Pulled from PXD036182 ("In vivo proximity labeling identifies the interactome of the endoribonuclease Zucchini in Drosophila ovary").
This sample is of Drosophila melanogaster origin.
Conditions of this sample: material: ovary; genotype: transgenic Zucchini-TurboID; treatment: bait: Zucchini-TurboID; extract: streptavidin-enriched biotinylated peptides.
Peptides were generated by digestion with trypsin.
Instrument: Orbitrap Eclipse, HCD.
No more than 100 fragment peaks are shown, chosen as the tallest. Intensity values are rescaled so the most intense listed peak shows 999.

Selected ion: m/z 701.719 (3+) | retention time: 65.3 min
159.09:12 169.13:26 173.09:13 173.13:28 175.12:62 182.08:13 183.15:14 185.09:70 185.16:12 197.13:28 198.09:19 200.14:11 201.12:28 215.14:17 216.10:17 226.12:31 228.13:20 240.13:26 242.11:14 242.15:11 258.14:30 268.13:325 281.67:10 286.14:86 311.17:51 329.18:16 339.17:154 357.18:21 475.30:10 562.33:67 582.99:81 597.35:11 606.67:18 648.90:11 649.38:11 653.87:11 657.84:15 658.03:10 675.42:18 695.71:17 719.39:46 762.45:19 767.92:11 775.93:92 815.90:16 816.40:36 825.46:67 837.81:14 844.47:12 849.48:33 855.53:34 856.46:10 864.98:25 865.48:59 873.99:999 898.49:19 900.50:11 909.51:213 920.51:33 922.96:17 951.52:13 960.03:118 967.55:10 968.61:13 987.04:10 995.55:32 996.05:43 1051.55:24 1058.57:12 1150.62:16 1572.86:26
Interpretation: [Acetyl]-AATAPVIMRVMASSISTAKR, 99%
Modified residues: acetylation on the N-terminus
Formula: C89H159N27O27S2
Theoretical neutral mass: 2102.1340 Da
Bond coverage: 17 of 19
Protein match: 3'(2'),5'-bisphosphate nucleotidase 1 (Dmel\CG7789, Q9VAG9)
Neutral mass: 2102.135 Da
Residues whose order the peaks leave open: T17-K19
Identified fragments:
- y1 +R, 175.12
- y4 +TAK, 475.30
- y5 +S, 562.33
- y5 2+, 281.67
- y6 +I, 675.42
- y7 +S, 762.45
- y8 +S, 849.48
- y9 +A, 920.51
- y10 +M, 1051.55
- y11 +V, 1150.62
- y12 2+ +R, 653.87
- y13 2+ +M, 719.39
- y14 2+ +I, 775.93
- y15 2+ +V, 825.46
- y16 2+ +P, 873.99
- y17 2+ +A, 909.51
- y17 3+, 606.67
- y18 2+ +T, 960.03
- y19 2+ +A, 995.55
- b2 +[Acetyl]-AA, 185.09
- b3 +T, 286.14
- b4 +A, 357.18
- y16-H2O 2+, 864.98
- y16-NH3 2+, 865.48
- y17-H2O 2+, 900.50
- y18-NH3 2+, 951.52
- y19-NH3 2+, 987.04
- b3-H2O, 268.13
- b4-H2O, 339.17
- a3, 258.14
- a4, 329.18
- precursor-H2O 3+, 695.71
- PV-CO internal, 169.13
- AT internal, 173.09
- SI-CO internal, 173.13
- PV internal, 197.13
- AK internal, 200.14
- SI internal, 201.12
- PVIMR internal, 597.35
- y19 2+ M+1, 996.05